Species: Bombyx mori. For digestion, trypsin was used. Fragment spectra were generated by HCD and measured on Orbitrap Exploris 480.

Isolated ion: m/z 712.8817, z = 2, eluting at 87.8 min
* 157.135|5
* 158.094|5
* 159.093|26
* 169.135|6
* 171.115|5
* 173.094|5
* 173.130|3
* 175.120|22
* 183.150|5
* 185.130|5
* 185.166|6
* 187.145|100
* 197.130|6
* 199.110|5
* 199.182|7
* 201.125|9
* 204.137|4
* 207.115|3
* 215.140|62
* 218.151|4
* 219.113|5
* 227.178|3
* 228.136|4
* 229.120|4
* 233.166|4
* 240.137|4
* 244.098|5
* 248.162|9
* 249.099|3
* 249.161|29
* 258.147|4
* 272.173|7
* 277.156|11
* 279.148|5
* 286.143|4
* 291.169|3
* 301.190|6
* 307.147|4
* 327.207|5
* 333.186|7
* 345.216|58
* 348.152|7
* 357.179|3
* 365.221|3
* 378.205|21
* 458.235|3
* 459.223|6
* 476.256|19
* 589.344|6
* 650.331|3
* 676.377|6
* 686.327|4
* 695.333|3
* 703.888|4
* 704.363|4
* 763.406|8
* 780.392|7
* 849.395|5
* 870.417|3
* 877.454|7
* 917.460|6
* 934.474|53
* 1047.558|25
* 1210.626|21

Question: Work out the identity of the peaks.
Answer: y2 +TK (248.162); y3 +P (345.216); y4 +M (476.256); y5 +L (589.344); y6 +S (676.377); y7 +S (763.406); y8 +N (877.454); y9 +G (934.474); y10 +L (1047.558); y11 +Y (1210.626); b2 +TL (215.140); b3 +Y (378.205); y3-H2O (327.207); b2-H2O (197.130); a2 (187.145); precursor-NH3^2 (704.363); int. LG (171.115); int. SL-CO (173.130); int. PT (199.110); int. SL (201.125); int. LY-CO (249.161); int. LY (277.156)

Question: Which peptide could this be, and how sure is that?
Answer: TLYLGNSSLMPTK
Conf.: confident, 99%

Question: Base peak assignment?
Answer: m/z 187.145 is labelled a2, which refers to the first 2 residues (TL), charge 1+, minus CO.

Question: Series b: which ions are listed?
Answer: b2 and b3.

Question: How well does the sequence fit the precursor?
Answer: The calculated value is m/z 712.8763, and the resulting error is +7.5 ppm.